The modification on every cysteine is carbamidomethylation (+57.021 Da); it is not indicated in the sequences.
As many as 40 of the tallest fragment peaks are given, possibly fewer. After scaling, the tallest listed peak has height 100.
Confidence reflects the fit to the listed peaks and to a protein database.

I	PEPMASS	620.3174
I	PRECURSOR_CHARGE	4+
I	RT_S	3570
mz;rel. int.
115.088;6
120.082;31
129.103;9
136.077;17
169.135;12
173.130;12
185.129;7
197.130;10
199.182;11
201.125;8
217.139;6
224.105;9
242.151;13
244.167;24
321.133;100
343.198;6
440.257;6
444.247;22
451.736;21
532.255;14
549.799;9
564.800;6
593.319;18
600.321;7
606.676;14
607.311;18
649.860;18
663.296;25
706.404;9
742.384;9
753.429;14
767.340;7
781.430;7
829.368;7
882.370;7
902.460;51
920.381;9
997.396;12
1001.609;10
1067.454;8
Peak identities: y2 +PK = 244.167 | y4 +AE = 444.247 | y10 2+ = 549.799 | y11 2+ +S = 593.319 | y12 2+ +L = 649.860 | y13 2+ +L = 706.404 | b4 = 532.255 | b5 +M = 663.296 | b7 +PC = 920.381 | b8 +F = 1067.454 | y1-H2O = 129.103 | F immonium = 120.082 | Y immonium = 136.077
Candidate: YRPDMPCFLLSNQNAVKAEPK
Estimated confidence: 0.90
Formula: C109H172N30O32S2
Mass error: +8.4 ppm
Intensity explained: 35%
Bonds covered: 9 of 20
Protein match: Disks large-associated protein 5 (DLGAP5, Q15398)
Organism: Homo sapiens
Measured neutral mass: 2477.240 Da
Order not shown by the fragments: Y1-D4, P6-C7, N12-K17, A18-E19, P20-K21

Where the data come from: Sample source (organism): Homo sapiens. Sample conditions: extract: whole proteome; method: triplex SILAC (light/medium/heavy), basic reversed-phase fractionation, Q Exactive; silac mix: light DMSO, medium lenalidomide 1 uM, heavy lenalidomide 10 uM; fraction: 18. The protease here was trypsin. Ion dissociation was performed by HCD.